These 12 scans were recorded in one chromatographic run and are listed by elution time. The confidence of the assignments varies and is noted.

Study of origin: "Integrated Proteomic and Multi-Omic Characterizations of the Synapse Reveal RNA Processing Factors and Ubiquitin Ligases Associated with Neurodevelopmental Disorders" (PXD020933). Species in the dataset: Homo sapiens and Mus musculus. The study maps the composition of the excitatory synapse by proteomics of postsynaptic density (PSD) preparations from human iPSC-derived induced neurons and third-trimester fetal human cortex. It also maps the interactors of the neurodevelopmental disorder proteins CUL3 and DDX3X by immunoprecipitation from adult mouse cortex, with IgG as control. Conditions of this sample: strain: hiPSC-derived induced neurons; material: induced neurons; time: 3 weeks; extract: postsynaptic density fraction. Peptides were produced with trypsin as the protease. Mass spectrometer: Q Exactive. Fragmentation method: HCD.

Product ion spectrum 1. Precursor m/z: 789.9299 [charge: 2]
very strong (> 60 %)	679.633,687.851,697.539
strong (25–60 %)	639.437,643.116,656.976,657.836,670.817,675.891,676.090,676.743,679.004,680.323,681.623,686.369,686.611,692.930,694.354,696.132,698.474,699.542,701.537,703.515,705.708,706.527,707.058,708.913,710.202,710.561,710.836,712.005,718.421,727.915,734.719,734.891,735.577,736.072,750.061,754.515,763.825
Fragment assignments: no assignments
Peptide call: unknown

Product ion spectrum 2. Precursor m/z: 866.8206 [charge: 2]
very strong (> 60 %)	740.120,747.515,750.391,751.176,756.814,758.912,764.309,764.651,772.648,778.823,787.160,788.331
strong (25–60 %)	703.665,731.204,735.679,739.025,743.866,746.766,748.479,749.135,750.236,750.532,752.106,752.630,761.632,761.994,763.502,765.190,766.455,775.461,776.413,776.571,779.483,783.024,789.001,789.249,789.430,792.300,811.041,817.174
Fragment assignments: no assignments
Peptide call: no reliable match

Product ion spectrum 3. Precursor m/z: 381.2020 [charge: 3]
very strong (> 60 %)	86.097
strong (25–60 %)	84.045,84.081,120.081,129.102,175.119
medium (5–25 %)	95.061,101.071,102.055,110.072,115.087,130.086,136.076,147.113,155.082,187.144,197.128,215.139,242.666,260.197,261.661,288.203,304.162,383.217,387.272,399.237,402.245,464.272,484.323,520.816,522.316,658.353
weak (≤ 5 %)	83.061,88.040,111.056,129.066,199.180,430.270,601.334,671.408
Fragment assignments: no assignments
Peptide call: no confident match

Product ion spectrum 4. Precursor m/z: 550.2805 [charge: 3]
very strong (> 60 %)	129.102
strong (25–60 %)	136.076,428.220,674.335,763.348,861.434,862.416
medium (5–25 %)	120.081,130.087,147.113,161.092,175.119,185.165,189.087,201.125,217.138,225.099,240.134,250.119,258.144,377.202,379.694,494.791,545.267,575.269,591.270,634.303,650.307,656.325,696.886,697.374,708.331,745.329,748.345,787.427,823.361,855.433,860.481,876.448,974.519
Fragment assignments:
| m/z | ion |
|---|---|
| 136.076 | imm(Y) |
| 175.119 | y1 |
Peptide call: TYHSVGDSVLRSATR (prob. 20%) / MQLKSAQSELEQTR (prob. 10%)
The fragments do not clearly separate these candidates.

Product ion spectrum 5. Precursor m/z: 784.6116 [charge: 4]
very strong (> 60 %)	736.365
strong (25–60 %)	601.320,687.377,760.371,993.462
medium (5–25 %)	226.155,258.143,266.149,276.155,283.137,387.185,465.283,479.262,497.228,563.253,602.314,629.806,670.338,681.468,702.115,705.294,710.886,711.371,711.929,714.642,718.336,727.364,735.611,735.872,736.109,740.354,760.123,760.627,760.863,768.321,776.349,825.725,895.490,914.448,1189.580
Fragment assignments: no assignments
Peptide call: not identified

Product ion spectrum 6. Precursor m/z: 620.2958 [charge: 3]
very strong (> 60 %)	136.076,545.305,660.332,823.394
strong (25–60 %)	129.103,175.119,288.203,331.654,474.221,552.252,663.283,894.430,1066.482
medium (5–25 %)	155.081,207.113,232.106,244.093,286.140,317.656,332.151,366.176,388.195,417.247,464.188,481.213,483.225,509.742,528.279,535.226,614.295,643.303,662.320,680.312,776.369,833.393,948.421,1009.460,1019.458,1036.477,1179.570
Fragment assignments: no assignments
Peptide call: no confident match

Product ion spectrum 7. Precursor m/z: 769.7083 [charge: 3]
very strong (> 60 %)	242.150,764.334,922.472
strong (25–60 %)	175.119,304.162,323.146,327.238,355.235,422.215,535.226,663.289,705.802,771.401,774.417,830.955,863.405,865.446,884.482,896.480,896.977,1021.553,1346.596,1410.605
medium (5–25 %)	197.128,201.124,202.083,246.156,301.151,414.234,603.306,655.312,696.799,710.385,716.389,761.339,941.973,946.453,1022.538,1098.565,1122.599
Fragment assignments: no assignments
Peptide call: unknown
Part of the spectrum fits: GALILSNVQPSDTM(ox)VTQC(cam)EAR/3 at m/z 769.37, with y1 175.119, b3 242.150, y2 246.156, b4 355.235, y4 535.226, y5 663.289, y6 764.334, y7 863.405, y12 1410.605

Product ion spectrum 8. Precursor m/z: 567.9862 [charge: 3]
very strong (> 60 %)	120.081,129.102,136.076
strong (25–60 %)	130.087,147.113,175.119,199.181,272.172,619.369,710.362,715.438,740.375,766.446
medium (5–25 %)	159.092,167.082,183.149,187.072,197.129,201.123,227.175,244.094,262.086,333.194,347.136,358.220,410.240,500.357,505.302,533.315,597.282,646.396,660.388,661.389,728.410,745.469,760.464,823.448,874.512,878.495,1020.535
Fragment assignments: no assignments
Peptide call: not identified

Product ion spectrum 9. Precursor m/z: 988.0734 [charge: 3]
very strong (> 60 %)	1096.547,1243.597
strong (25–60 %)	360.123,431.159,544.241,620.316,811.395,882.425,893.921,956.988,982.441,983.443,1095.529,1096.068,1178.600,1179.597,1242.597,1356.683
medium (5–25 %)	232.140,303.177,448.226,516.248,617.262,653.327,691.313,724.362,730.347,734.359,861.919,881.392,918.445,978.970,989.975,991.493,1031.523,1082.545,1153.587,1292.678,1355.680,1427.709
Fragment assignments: no assignments
Peptide call: unknown

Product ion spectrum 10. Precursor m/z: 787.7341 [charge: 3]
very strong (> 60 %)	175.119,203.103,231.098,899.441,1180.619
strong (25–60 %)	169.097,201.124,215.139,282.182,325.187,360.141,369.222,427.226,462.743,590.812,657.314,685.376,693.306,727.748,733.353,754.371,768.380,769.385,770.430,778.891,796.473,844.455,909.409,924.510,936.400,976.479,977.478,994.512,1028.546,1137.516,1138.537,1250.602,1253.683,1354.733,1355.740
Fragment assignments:
| m/z | ion |
|---|---|
| 175.119 | y1 |
| 282.182 | int(PAI) |
| 369.222 | y3 |
| 590.812 | y10 2+ |
| 657.314 | y5 |
| 754.371 | b7 |
| 899.441 | y7 |
| 994.512 | y8-H2O |
| 1180.619 | y10 |
Peptide call: QNPTDVVVAAGEPAILEC(cam)QPPR (prob. 90%)
Cleavages seen: 6 of 21

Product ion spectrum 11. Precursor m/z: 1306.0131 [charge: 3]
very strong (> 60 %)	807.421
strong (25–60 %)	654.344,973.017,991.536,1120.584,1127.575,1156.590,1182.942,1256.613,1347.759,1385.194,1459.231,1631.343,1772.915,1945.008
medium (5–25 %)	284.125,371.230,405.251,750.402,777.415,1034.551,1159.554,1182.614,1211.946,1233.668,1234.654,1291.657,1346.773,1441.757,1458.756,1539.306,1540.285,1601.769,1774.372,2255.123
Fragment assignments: no assignments
Peptide call: no reliable match

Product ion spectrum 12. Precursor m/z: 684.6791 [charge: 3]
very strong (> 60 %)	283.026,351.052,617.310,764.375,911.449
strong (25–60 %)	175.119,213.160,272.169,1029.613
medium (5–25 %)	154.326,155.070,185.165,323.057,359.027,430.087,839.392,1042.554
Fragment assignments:
| m/z | ion |
|---|---|
| 175.119 | y1 |
| 185.165 | a2 |
| 213.160 | b2 |
| 272.169 | y2 |
| 617.310 | y5 |
| 764.375 | y6 |
| 911.449 | y7 |
Peptide call: VLYPALGPDGSAFFDMVPR (prob. 90%)
Cleavages seen: 6 of 18
Protein's organism: Homo sapiens